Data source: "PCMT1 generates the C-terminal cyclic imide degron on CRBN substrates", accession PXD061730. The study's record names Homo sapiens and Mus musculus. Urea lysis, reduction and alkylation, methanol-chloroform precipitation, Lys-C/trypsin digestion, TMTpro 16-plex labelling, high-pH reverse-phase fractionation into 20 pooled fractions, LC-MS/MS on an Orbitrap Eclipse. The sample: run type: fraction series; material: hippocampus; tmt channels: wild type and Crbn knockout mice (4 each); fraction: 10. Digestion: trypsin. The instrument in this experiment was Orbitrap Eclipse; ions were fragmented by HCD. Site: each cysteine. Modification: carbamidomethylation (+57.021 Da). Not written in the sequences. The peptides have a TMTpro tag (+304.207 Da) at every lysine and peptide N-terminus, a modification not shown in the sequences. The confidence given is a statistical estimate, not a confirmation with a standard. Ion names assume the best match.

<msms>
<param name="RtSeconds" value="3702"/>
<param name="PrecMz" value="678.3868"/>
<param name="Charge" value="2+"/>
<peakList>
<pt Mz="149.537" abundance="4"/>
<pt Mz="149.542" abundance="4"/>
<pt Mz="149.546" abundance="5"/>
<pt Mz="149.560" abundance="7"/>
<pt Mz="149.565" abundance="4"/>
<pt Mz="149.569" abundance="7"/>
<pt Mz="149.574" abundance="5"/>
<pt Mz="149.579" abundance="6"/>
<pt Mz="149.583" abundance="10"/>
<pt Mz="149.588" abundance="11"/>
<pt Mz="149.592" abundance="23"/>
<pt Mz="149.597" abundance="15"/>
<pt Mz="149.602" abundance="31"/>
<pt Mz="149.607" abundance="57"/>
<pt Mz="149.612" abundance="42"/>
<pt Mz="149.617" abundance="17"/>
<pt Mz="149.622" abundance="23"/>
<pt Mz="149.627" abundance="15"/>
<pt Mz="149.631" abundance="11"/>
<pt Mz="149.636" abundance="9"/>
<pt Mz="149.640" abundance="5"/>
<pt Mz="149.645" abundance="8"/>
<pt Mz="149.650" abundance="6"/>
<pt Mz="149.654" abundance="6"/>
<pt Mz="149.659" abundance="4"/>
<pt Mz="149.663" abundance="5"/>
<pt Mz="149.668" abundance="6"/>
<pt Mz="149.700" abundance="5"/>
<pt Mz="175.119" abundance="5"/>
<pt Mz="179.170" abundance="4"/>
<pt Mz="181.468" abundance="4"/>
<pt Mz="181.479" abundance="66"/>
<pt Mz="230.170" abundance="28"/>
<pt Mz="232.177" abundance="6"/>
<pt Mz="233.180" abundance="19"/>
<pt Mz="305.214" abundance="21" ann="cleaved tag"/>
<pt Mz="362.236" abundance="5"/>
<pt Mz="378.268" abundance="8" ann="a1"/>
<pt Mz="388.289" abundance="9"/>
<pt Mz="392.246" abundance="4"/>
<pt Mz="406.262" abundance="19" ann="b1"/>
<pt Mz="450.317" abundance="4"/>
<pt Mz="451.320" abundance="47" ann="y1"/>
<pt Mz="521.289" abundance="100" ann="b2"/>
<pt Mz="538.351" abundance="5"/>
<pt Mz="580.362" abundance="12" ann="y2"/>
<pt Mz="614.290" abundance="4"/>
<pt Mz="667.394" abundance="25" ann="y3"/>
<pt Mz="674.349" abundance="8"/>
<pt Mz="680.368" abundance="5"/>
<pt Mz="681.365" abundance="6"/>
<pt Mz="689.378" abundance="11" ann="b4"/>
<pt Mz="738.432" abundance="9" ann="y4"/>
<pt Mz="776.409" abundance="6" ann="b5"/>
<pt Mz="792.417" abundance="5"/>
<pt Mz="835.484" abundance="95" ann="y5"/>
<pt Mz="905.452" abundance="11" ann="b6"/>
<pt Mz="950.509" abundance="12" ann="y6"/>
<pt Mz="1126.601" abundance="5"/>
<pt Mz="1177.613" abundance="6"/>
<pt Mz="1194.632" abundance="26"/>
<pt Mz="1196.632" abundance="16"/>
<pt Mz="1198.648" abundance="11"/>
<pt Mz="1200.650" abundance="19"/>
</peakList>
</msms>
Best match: TDPASEK - 99%
Modified residues: only the fixed ones
Matched intensity: 38%
Bonds covered: 6 of 6
Source protein: Rap1 GTPase-GDP dissociation stimulator 1 (Rap1gds1, E9Q912)
Location: 147-153
Protein's organism: Mus musculus
Neutral mass: 1354.759 Da
Order not shown by the fragments: none